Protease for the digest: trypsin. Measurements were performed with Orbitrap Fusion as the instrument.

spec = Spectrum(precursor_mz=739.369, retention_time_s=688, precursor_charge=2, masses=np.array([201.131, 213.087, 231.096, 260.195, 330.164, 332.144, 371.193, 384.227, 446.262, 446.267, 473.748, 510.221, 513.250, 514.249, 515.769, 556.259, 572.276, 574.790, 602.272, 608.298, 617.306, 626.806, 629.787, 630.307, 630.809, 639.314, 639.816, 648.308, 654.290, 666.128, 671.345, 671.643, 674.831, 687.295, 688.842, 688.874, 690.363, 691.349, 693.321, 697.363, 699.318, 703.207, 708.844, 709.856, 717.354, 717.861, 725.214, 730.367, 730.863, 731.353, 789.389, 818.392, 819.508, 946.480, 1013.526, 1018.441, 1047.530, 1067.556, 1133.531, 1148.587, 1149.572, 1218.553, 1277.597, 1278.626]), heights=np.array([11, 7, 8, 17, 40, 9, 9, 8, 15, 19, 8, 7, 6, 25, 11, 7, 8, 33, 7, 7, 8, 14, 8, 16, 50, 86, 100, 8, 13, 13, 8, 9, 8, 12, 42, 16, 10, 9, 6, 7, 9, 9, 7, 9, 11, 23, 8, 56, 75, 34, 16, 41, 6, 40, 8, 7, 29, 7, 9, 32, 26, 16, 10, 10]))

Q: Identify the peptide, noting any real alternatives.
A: TVETTKENEGEIK [99%]

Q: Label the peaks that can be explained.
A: {"213.087": "internal-ET-H2O", "231.096": "internal-ET", "260.195": "y2", "330.164": "b3", "332.144": "internal-ETT", "446.262": "y4", "473.748": "y8(2+)", "514.249": "b5-H2O", "574.790": "y10(2+)", "630.307": "y11-H2O(2+)", "630.809": "y11-NH3(2+)", "639.314": "y11(2+)", "639.816": "y11(2+) 13C", "671.345": "y6-H2O", "688.842": "y12(2+)", "730.367": "precursor-H2O(2+)", "730.863": "precursor-NH3(2+)", "789.389": "b7", "818.392": "y7", "946.480": "y8", "1047.530": "y9", "1148.587": "y10", "1218.553": "b11", "1277.597": "y11"}

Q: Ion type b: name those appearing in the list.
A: b3, b7 and b11.

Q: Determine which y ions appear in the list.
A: y2, y4, y7, y8, y9, y10, y11 and y12.

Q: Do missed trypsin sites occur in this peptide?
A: 1, on the C-terminal side of K6.